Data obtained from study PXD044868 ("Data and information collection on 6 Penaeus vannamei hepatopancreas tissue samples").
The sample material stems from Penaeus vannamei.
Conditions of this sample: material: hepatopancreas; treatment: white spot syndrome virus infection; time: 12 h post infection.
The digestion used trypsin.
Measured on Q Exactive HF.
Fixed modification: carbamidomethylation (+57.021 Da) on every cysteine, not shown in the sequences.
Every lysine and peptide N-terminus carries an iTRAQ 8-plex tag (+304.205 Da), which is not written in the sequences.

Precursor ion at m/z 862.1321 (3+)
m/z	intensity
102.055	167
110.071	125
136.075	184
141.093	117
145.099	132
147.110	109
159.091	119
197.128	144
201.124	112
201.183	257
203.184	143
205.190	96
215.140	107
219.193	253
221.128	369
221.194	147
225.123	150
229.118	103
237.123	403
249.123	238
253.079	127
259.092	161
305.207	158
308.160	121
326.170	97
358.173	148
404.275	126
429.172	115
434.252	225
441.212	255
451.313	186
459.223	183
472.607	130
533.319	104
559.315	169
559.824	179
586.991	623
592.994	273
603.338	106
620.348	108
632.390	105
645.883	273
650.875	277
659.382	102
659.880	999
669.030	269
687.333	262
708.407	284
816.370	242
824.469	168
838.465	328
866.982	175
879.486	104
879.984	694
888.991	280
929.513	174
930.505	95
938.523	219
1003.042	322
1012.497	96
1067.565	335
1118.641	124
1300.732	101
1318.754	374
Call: EHKDSLPPYTVEELTFA (confident)
Modified residues: only the fixed ones; Molecular formula: C104[13C]14H182N26[15N]2O36; Calculated mass: 2583.3682 Da; Precursor mass error: +2.4 ppm; Share of listed intensity explained: 57%; Bond coverage: 11 of 16; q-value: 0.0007; Measured neutral mass: 2583.374 Da; Peptide ends: one end was not made by the enzyme; Order not shown by the fragments: H2-D4, P8-Y9, L14-T15, F16-A17
Assignments: 102.055 -> imm(E) | 110.071 -> imm(H) | 136.075 -> imm(Y) | 197.128 -> int LT-H2O | 201.124 -> int SL | 215.140 -> int LT | 221.128 -> int TF-CO | 229.118 -> int VE | 237.123 -> y2+ | 249.123 -> int TF | 259.092 -> int EE | 358.173 -> int PPY | 434.252 -> b1+ | 459.223 -> int PPYT | 559.824 -> b4++ | 603.338 -> b5++ | 650.875 -> b6-H2O++ | 659.880 -> b6++ | 687.333 -> int PPYTVE | 708.407 -> b7++ | 838.465 -> b9++ | 879.984 -> b10-H2O++ | 888.991 -> b10++ | 929.513 -> b11-H2O++ | 938.523 -> b11++ | 1003.042 -> b12++ | 1067.565 -> b13++ | 1118.641 -> b4+ | 1300.732 -> b6-H2O+ | 1318.754 -> b6+